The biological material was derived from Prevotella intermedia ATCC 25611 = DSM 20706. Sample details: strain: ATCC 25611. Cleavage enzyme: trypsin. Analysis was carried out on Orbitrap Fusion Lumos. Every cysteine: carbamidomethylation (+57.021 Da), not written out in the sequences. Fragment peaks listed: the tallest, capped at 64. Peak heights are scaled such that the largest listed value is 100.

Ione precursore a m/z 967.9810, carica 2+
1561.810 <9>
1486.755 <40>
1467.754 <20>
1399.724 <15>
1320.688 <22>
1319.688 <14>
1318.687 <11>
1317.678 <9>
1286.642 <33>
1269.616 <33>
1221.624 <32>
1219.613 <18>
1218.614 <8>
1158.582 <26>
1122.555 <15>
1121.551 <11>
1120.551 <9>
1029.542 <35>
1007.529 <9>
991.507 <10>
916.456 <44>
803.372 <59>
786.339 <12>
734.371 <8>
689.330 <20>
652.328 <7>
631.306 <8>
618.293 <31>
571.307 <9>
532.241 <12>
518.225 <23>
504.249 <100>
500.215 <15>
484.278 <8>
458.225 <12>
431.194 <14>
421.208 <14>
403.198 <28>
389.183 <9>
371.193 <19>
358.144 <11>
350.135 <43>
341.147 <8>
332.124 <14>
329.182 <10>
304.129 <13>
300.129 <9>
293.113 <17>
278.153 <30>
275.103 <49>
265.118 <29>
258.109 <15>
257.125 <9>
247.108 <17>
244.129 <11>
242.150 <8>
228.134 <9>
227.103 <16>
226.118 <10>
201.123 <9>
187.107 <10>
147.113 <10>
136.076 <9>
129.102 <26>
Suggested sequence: EYGVSIQELINANPEMK
Confidence: 99%
Also possible: n/a
Modifications: none; Molecular formula: C84H135N21O29S; Theoretical neutral mass: 1933.9455 Da; Mass error: +1.0 ppm; Matched intensity: 78%; Bond coverage: 14 of 16; Stretches of unproven order: E1-Y2, P14-E15
Annotated peaks:
mz,ion
147.113,y1
278.153,y2
504.249,y4
618.293,y5
689.330,y6
803.372,y7
916.456,y8
1029.542,y9
1158.582,y10
1286.642,y11
1399.724,y12
1486.755,y13
293.113,b2
350.135,b3
1317.678,b12
129.102,y1-H2O
389.183,y3-H2O
786.339,y7-NH3
1269.616,y11-NH3
275.103,b2-H2O
332.124,b3-H2O
431.194,b4-H2O
518.225,b5-H2O
631.306,b6-H2O
265.118,a2
187.107,int VS
201.123,int SI
226.118,int GVS-H2O
227.103,int PE
228.134,int IN
242.150,int IQ
244.129,int GVS
258.109,int QE
300.129,int NAN
329.182,int SIQ
341.147,int NPE
358.144,int PEM
371.193,int IQE
458.225,int SIQE
484.278,int IQEL
136.076,imm. Y
1318.687,b12 isotope
1319.688,b12 2nd isotope
1320.688,b12 3rd isotope